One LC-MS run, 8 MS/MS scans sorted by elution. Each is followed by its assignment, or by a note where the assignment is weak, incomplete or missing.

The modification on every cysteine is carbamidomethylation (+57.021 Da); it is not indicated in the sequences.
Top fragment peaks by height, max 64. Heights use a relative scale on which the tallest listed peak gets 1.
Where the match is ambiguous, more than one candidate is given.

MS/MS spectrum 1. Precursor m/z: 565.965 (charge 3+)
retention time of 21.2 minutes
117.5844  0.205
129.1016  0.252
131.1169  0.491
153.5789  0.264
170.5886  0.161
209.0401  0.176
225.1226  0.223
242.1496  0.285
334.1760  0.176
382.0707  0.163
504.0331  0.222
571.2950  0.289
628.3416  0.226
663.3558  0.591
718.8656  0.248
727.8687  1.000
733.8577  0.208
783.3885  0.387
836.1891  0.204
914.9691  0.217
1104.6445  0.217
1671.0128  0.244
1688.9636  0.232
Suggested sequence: LQEALQTASSHAQRR, 60%
Fragment annotation: y10 2+ at 571.2950, y12 2+ at 663.3558, y13 2+ at 727.8687, b2 at 242.1496, y13-H2O 2+ at 718.8656, y14-NH3 2+ at 783.3885, b2-NH3 at 225.1226

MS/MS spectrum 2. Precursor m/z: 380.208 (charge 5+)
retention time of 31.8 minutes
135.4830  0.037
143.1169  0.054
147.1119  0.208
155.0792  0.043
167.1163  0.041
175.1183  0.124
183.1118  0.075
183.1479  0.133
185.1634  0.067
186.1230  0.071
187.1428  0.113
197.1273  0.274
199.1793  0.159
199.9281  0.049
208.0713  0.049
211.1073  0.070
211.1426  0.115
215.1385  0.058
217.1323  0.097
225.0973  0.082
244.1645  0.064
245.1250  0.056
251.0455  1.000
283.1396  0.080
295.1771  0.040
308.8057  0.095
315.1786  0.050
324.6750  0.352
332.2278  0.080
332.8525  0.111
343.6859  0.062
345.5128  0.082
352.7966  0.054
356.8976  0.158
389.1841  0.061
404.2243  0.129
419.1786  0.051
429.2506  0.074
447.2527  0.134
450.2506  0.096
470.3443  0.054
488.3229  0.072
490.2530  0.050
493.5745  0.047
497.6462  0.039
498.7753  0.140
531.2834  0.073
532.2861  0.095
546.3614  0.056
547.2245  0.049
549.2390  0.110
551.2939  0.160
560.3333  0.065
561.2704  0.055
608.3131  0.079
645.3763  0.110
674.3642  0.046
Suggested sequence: KMEATLLNPSEHGLTKK, 90%
Fragment annotation: y1 at 147.1119, y5 at 546.3614, y8 2+ at 450.2506, y9 2+ at 498.7753, y9 3+ at 332.8525, b3 at 389.1841, b5 at 561.2704

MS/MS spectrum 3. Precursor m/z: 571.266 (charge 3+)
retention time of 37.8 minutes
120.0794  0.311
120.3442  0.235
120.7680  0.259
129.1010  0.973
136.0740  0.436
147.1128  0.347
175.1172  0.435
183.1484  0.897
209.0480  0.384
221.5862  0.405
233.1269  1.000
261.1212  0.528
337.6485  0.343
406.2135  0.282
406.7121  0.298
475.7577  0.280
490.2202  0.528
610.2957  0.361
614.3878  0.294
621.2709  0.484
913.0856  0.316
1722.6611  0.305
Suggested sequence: LPPYFDPAHHDAM(+15.99)GK, 90%
Fragment annotation: y1 at 147.1128, y6 2+ at 337.6485, y9 2+ at 490.2202, y11 2+ at 621.2709, y1-H2O at 129.1010, y6-CH4SO at 610.2957, a2 at 183.1484, imm(F) at 120.0794, imm(Y) at 136.0740

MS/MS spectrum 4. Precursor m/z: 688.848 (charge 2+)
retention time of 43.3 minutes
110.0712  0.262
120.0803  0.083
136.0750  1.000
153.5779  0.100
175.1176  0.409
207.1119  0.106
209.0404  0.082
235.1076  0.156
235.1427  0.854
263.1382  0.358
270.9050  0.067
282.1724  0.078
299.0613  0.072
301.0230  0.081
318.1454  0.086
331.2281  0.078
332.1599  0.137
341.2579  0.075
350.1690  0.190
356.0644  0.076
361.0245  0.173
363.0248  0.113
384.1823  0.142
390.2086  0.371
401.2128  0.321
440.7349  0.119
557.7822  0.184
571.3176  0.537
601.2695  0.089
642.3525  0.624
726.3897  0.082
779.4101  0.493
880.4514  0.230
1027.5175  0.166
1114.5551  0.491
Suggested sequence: YVSFTHAGLPER, 99%
Fragment annotation: y1 at 175.1176, y3 at 401.2128, y5 at 571.3176, y6 at 642.3525, y7 at 779.4101, y7 2+ at 390.2086, y8 at 880.4514, y8 2+ at 440.7349, y9 at 1027.5175, y10 at 1114.5551, y10 2+ at 557.7822, b2 at 263.1382, b3 at 350.1690, y3-NH3 at 384.1823, b3-H2O at 332.1599, a2 at 235.1427, internal-SF-CO at 207.1119, internal-SF at 235.1076, imm(H) at 110.0712, imm(F) at 120.0803, imm(Y) at 136.0750

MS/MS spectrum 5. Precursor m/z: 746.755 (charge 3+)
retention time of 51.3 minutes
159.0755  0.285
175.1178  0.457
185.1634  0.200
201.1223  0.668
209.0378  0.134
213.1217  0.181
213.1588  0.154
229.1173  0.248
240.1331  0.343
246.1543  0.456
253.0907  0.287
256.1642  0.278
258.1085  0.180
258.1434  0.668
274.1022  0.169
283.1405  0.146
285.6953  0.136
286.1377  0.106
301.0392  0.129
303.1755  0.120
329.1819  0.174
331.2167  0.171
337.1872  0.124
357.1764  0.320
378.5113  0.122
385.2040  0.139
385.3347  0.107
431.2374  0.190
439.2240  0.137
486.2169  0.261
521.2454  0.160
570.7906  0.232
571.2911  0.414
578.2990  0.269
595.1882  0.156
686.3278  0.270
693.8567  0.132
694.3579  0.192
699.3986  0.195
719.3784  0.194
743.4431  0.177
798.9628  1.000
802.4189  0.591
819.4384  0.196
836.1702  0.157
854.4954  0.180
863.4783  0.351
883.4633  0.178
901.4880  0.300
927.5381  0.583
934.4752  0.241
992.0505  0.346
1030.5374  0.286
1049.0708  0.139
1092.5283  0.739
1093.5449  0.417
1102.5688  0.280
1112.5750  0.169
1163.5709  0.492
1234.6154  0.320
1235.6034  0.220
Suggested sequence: AALEKEPLKRPFDAVVVEAR, 90%
Fragment annotation: y1 at 175.1178, y2 at 246.1543, y7 at 743.4431, y10 at 1102.5688, y14 2+ at 798.9628, y15 2+ at 863.4783, y16 2+ at 927.5381, y17 2+ at 992.0505, y18 3+ at 699.3986, b3 at 256.1642, b4 at 385.2040, internal-DAV at 286.1377

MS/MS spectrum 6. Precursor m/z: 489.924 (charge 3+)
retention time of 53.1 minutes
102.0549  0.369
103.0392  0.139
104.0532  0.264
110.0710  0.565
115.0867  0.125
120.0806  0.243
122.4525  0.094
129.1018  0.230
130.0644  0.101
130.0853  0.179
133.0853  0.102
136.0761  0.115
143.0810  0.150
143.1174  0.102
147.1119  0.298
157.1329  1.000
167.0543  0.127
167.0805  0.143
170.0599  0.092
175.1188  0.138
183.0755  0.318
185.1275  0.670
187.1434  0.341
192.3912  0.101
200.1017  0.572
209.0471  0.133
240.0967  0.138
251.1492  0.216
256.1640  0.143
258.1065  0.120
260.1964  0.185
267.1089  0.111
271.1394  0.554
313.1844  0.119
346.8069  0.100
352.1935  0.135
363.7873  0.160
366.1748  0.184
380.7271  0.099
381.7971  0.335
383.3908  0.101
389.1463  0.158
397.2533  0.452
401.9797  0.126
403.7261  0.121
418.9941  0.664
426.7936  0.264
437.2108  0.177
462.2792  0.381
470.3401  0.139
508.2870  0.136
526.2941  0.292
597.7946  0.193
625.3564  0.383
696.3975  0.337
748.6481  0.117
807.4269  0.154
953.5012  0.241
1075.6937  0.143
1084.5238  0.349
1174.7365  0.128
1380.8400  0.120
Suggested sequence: LAAQMEQAVEHLK, 99%
Fragment annotation: y1 at 147.1119, y2 at 260.1964, y3 at 397.2533, y4 at 526.2941, y5 at 625.3564, y5 2+ at 313.1844, y6 at 696.3975, y8 at 953.5012, b2 at 185.1275, b3 at 256.1640, y1-H2O at 129.1018, y1-NH3 at 130.0853, y4-H2O at 508.2870, y7-NH3 at 807.4269, y7-H2O 2+ at 403.7261, y10-H2O 2+ at 597.7946, a2 at 157.1329, internal-AAQ at 271.1394, internal-VEH at 366.1748, internal-QME at 389.1463, internal-AVEH at 437.2108, imm(E) at 102.0549, imm(M) at 104.0532, imm(H) at 110.0710

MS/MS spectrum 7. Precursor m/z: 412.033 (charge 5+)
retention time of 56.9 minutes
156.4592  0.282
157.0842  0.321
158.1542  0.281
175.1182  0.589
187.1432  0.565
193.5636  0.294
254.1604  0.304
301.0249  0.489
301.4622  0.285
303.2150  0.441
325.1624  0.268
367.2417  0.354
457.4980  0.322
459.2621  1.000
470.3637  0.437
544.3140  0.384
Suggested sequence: RPISTATIEAVTDRIEKR, 90%
Fragment annotation: y1 at 175.1182, y2 at 303.2150, y7 2+ at 459.2621, y9 2+ at 544.3140, b2 at 254.1604, b3 at 367.2417

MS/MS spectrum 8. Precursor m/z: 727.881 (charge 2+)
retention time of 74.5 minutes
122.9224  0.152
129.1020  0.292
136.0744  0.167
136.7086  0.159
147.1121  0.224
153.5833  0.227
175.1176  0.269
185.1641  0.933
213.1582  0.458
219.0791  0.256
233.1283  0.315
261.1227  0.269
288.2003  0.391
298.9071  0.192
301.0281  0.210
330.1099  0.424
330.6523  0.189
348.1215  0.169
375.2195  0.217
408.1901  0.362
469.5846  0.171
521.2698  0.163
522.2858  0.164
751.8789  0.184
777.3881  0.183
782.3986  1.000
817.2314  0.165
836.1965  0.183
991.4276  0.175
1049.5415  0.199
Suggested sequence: VLEAM(+15.99)LPYFVEK, 90%
Fragment annotation: y1 at 147.1121, y3 at 375.2195, y4 at 522.2858, y6 at 782.3986, b2 at 213.1582, y1-H2O at 129.1020, a2 at 185.1641, internal-PYF at 408.1901, internal-LPYF at 521.2698, imm(Y) at 136.0744

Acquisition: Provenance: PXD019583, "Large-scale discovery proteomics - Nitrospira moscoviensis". The sample comes from Nitrospira moscoviensis. Soluble proteins: bead/sonication lysis, TCA precipitation, urea, DTT/IAM, trypsin, high pH RP fractionation (8 fractions). Membranes: French press, ultracentrifugation, DDM solubilisation, LysC/trypsin/chymotrypsin digests, Oasis HLB. Nano-LC DDA on Q Exactive Plus, duplicate injections. Sample details: run type: fraction series; strain: M-1; genome: NZ_CP011801.1; material: cells; medium: NOB mineral salts medium with nitrite; setting: membrane bioreactor, steady state; extract: soluble protein fraction, high pH reversed-phase fractionated; fraction: high pH fraction 5. Proteins were cut into peptides with trypsin.